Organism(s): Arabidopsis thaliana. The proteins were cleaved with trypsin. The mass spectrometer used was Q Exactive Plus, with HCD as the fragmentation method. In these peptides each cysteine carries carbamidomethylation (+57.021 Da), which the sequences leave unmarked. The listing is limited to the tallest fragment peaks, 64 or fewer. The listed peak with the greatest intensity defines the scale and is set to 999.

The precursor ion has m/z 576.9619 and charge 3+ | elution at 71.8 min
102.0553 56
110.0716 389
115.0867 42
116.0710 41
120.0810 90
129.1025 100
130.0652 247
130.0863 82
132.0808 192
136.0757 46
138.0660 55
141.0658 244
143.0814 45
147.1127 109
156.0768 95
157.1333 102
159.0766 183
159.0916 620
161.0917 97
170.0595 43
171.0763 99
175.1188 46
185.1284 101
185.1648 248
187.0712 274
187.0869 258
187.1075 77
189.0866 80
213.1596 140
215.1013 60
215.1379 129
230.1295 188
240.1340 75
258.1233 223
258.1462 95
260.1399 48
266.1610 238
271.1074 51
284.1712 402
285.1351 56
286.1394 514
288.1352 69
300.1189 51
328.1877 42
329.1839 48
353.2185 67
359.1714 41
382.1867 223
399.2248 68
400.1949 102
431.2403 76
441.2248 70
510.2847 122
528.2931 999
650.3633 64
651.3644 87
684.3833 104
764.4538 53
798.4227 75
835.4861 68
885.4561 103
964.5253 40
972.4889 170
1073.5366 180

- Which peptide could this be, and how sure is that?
    ADVIAWTSSNGVPFHK (99%)

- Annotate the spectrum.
  immonium H (110.0716) | immonium F (120.0810) | y1-H2O+ (129.1025) | y1-NH3+ (130.0863) | y1+ (147.1127) | int IA-CO (157.1333) | a2+ (159.0766) | immonium W (159.0916) | int TS-CO (161.0917) | int TS-H2O (171.0763) | int IA (185.1284) | int VI-CO (185.1648) | b2+ (187.0712) | int DV-CO (187.1075) | int TS (189.0866) | int VI (213.1596) | int DV (215.1013) | int AW-CO (230.1295) | int AW (258.1233) | a3+ (258.1462) | int WT-CO (260.1399) | y2-H2O+ (266.1610) | y2+ (284.1712) | int FH (285.1351) | b3+ (286.1394) | int WT (288.1352) | int DVI (328.1877) | int AWT (359.1714) | int PFH (382.1867) | b4+ (399.2248) | y3+ (431.2403) | y4-H2O+ (510.2847) | y4+ (528.2931) | y6+ (684.3833) | y7+ (798.4227) | y8+ (885.4561) | y9+ (972.4889) | y10+ (1073.5366)

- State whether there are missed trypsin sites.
  It has none.

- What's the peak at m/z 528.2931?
  That's y4+ at m/z 528.2931, in other words the last 4 residues (PFHK), charge 1+.